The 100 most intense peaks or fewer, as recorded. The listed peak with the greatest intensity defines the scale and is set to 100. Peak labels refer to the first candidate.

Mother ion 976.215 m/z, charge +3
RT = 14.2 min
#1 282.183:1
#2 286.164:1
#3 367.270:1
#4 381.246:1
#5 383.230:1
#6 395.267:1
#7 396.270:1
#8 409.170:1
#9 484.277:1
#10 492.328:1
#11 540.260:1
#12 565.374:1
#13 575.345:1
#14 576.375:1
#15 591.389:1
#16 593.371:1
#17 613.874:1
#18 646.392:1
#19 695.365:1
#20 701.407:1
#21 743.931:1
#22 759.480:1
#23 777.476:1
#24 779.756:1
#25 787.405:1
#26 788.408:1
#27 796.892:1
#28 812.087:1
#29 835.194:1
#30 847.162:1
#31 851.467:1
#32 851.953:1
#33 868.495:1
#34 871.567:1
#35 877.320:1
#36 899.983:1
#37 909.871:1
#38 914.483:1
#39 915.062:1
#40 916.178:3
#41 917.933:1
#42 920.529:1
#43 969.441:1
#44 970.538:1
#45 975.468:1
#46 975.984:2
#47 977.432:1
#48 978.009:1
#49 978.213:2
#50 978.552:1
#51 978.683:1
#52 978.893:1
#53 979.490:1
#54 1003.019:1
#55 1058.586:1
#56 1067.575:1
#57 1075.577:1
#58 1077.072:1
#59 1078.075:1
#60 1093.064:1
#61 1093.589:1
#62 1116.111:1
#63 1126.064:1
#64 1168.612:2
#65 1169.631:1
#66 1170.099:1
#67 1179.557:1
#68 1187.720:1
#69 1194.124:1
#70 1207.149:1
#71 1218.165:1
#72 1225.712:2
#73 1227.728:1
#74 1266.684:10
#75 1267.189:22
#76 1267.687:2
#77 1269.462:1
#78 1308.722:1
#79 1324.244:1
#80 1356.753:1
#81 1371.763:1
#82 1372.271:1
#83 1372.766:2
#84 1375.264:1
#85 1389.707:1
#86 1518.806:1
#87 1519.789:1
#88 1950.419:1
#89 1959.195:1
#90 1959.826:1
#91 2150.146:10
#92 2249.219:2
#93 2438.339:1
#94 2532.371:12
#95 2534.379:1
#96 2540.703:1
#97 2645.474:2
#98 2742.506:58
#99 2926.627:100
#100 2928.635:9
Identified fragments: 871.567 -> y8 | 1225.712 -> y12 | 2150.146 -> y20 | 1075.577 -> y20(2+) | 2249.219 -> y21 | 1168.612 -> y22(2+) | 1218.165 -> y23(2+) | 2532.371 -> y24 | 1266.684 -> y24(2+) | 2645.474 -> y25 | 2742.506 -> y26 | 1371.763 -> y26(2+) | 282.183 -> b3 | 395.267 -> b4 | 492.328 -> b5 | 591.389 -> b6 | 777.476 -> b8 | 787.405 -> b15(2+) | 851.467 -> b16(2+) | 899.983 -> b17(2+) | 1116.111 -> y21-H2O(2+) | 759.480 -> b8-H2O | 367.270 -> a4 | 970.538 -> precursor-NH3(3+) | 2926.627 -> precursor | 383.230 -> int. PVSV | 396.270 -> b4 isotope | 1267.189 -> y24(2+) isotope | 1267.687 -> y24(2+) 2nd isotope | 1372.271 -> y26(2+) isotope | 1372.766 -> y26(2+) 2nd isotope
Top candidate: ALPLPVSVPSHC(+57.02)ALMKPAADKLAVELAK, probability 0.90
Mods: carbamidomethylation on C12
Elemental formula: C132H224N34O36S2
Theoretical neutral mass: 2925.6184 Da
Share of listed intensity explained: 83%
From protein: Malonyl CoA-acyl carrier protein transacylase (fabD, Q8X8I7)
Residues whose order the peaks leave open: A1-L2, P9-M15, A18-D20, K21-K28

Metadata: organism=Escherichia coli. Conditions of this sample: material: affinity-purified GFP-mCherry reporter protein; extract: trypsin and chymotrypsin digest. Proteins were proteolysed with trypsin. Run on timsTOF Pro.